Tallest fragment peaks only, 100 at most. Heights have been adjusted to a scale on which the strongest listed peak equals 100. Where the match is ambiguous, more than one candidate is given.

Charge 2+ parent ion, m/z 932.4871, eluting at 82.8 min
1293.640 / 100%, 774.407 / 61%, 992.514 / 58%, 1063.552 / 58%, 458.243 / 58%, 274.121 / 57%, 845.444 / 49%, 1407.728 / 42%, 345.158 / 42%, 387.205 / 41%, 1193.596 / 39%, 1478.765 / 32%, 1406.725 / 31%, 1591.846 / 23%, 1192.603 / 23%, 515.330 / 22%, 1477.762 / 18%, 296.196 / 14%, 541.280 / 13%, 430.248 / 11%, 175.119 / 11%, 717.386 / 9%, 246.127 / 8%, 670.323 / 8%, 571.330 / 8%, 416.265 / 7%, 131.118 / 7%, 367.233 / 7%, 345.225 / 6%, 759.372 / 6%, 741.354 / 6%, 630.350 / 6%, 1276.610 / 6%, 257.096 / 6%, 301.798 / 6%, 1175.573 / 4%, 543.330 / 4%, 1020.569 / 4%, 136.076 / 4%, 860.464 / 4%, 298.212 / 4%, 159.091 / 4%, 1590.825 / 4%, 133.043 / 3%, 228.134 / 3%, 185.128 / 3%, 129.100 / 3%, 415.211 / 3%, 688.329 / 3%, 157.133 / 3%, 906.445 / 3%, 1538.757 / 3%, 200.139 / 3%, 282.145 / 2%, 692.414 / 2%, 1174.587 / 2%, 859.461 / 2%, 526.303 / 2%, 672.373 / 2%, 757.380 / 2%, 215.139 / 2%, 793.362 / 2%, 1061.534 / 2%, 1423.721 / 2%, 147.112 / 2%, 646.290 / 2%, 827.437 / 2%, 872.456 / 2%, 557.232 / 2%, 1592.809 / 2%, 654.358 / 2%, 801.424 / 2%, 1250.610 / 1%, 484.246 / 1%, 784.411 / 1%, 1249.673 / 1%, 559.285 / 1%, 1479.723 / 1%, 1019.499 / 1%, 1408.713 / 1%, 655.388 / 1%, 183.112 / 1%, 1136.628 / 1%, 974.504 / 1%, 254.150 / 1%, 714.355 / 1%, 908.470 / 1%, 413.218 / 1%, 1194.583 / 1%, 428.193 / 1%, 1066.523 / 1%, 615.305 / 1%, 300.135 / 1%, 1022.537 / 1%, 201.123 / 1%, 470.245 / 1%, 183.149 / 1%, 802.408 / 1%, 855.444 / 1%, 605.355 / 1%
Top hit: IC[Carbamidomethyl]LAITEAFAGSDVAGLR - secure, 99%
Chemical formula: C81H134N22O26S
Monoisotopic mass: 1862.9560 Da
Mass error: +1.9 ppm
Taxon: Sordaria macrospora
Observed mass: 1862.960 Da
Stretches of unproven order: I1-C2, G16-L17
Peak assignments: y1 (175.12); y3 (345.23); y4 (416.27); y5 (515.33); y6 (630.35); y7 (717.39); y8 (774.41); y9 (845.44); y10 (992.51); y11 (1063.55); y12 (1192.60); y13 (1293.64); y14 (1406.73); y15 (1477.76); b2 (274.12); b3 (387.21); b4 (458.24); b5 (571.33); b6 (672.37); b7 (801.42); b8 (872.46); y8-NH3 (757.38); y9-H2O (827.44); y10-H2O (974.50); y12-H2O (1174.59); y12-NH3 (1175.57); y13-NH3 (1276.61); b6-H2O (654.36); a2 (246.13); a4 (430.25); a5 (543.33); internal LA-CO (157.13); internal LA (185.13); internal IT (215.14); internal VAG (228.13); internal LAI (298.21); internal C[Carbamidomethyl]LA (345.16); imm C(cam) (133.04); y14 iso1 (1407.73); y15 iso1 (1478.77)

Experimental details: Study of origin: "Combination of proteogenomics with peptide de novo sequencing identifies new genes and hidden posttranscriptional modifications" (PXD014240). Species: Sordaria macrospora. The sample: strain: R19027 (wild type); genotype: wild type; genome: PRJNA391581; material: mycelium; time: 7 days; medium: BMM liquid medium; method: trypsin digestion, pH 8. Proteolysis was carried out with trypsin.